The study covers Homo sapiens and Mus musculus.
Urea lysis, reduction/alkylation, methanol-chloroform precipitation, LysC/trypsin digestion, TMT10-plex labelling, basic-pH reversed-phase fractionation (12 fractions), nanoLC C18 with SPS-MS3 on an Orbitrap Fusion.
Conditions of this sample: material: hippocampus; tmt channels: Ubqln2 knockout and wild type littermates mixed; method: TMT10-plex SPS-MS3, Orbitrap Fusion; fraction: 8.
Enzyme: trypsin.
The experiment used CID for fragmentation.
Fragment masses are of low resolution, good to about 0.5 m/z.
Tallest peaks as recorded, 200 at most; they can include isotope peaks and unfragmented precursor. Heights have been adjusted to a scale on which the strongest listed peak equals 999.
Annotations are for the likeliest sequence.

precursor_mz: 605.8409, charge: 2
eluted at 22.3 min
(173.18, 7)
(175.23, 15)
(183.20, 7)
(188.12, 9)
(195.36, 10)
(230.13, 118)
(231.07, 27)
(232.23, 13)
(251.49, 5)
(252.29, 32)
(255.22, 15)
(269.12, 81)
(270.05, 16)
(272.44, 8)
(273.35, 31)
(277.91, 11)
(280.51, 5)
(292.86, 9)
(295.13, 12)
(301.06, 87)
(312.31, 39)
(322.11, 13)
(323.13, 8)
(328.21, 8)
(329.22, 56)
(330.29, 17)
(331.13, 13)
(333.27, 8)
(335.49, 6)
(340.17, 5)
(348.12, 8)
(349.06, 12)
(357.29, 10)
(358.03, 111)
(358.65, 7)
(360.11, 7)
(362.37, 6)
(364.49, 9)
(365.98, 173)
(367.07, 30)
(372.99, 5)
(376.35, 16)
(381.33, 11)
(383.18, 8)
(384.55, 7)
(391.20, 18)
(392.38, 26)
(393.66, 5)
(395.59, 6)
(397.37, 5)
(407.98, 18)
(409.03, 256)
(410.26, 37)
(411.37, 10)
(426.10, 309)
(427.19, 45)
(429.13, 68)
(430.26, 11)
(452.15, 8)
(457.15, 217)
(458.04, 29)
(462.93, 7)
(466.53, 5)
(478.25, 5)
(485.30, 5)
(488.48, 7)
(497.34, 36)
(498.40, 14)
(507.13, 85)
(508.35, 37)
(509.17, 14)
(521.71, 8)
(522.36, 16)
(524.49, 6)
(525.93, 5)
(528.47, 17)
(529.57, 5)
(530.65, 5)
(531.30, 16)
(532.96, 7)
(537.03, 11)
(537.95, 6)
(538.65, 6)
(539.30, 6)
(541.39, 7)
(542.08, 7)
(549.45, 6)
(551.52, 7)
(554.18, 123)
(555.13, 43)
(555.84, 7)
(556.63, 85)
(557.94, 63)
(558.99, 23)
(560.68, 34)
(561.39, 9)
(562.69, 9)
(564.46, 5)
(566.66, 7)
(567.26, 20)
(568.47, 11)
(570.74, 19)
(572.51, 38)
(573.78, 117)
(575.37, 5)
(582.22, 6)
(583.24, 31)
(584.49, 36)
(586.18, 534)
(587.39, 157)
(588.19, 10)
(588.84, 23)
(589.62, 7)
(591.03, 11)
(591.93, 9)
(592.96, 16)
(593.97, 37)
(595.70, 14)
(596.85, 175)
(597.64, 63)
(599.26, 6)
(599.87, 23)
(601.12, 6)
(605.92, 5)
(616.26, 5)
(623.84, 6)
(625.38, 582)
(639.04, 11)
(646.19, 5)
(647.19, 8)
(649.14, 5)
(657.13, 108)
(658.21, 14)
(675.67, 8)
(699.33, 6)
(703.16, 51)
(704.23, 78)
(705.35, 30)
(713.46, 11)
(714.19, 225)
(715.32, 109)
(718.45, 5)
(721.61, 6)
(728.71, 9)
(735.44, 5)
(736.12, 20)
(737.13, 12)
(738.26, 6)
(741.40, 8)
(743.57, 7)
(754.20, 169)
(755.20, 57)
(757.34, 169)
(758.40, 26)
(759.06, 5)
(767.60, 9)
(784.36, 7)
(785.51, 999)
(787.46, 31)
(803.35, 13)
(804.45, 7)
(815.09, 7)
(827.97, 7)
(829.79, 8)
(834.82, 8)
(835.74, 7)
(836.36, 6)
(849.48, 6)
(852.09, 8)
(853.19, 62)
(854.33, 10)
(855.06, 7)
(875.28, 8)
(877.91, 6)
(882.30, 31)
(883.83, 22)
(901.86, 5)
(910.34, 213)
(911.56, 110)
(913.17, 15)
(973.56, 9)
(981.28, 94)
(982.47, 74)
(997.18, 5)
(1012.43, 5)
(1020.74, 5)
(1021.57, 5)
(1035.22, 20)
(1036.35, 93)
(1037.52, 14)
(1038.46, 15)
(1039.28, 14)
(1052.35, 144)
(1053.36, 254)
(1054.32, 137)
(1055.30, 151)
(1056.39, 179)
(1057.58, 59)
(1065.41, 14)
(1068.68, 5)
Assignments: 426.10 y4, 554.18 y6 +GA, 625.38 y7 +A, 754.20 y8 +E, 910.34 y10 +GV, 301.06 b1 +[TMT6plex]-A, 358.03 b2 +G, 457.15 b3 +V, 586.18 b4 +E, 657.13 b5 +A, 714.19 b6 +G, 882.30 b8 +AP, 1036.35 b10 +PG, 409.03 y4-17, 429.13 a3, 757.34 a7, 596.85 precursor-18(2+), 458.04 b3 isotope, 555.13 y6 isotope, 658.21 b5 isotope, 715.32 b6 isotope, 755.20 y8 isotope, 1037.52 b10 isotope
Rank 1: [TMT6plex]-AGVEAGAPPGR, probability 99%
Mods: a TMT 6/10/11-plex tag on the N-terminus | Theoretical neutral mass: 1209.6669 Da | Explained intensity: 41% | Cleavages seen: 9 of 10 | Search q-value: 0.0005 | Species: Mus musculus